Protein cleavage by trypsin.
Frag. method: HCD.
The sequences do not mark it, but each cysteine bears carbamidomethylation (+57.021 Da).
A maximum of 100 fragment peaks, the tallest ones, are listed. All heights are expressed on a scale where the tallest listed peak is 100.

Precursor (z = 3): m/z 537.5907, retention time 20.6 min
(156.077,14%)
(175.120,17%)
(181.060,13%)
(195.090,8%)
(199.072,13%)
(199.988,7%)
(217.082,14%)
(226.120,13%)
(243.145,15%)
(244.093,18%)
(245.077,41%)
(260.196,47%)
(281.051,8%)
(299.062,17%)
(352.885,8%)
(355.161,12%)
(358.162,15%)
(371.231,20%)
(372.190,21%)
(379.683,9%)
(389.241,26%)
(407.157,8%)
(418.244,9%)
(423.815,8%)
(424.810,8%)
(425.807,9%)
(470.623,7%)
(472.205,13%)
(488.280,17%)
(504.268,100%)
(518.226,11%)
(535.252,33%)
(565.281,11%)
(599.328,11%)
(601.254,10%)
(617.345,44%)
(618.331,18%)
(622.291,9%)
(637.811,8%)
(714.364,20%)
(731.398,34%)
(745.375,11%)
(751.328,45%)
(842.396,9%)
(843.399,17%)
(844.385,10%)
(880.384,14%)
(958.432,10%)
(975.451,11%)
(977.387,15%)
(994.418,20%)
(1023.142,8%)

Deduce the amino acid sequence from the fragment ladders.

Precursor m/z 537.5907, charge 3+, neutral mass 1609.750 Da.

y ladder as read from the C-terminus, with water plus a proton (19.018) as the base:
y2 260.196: +241.178 = perhaps K + L/I (order unknown)
y3 389.241: +129.045 = E
y4 504.268: +115.027 = D
y5 617.345: +113.077 = L/I
y6 731.398: +114.053 = N
y8 975.451: +244.053 = perhaps D + E (order unknown)
Between the last y ion and the whole peptide (MH+): 635.31 = a stretch that the mass alone does not identify

b-ion ladder, read starting at the N-terminus, from a single proton (1.007):
b2 243.145: +242.138 = perhaps E + L/I, or K + N (order unknown)
b3 372.190: +129.045 = E
b4 535.252: +163.062 = Y
b6 751.328: +216.076 = perhaps D + T, or E + S (order unknown)
b7 880.384: +129.056 = E
b8 994.418: +114.034 = N

From b 535.252, y 975.451 and the neutral mass: 101.06 = T
From b 751.328, y 975.451 and the neutral mass: 115.01 = D

Result: {242.138}EYTDENLDE{241.178}, incomplete where a mass is shown. Mass does not tell L from I, so L stands for either.

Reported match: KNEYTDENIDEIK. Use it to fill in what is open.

KN accounts for the 242.138 gap (calc. 242.138).
IK accounts for the 241.178 gap (calc. 241.179).
Peptide mass: 1609.747 Da (calculated).

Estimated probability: 0.99
Assignments:
- 260.196: y2+
- 389.241: y3+
- 504.268: y4+
- 617.345: y5+
- 731.398: y6+
- 975.451: y8+
- 243.145: b2+
- 372.190: b3+
- 535.252: b4+
- 751.328: b6+
- 880.384: b7+
- 994.418: b8+
- 371.231: y3-H2O+
- 714.364: y6-NH3+
- 843.399: y7-NH3+
- 958.432: y8-NH3+
- 226.120: b2-NH3+
- 355.161: b3-NH3+
- 518.226: b4-NH3+
- 977.387: b8-NH3+
- 199.072: int(TD-H2O)
- 217.082: int(TD)
- 244.093: int(NE)
- 245.077: int(DE)
- 358.162: int(IDE)
- 407.157: int(NEY)
- 472.205: int(DENI)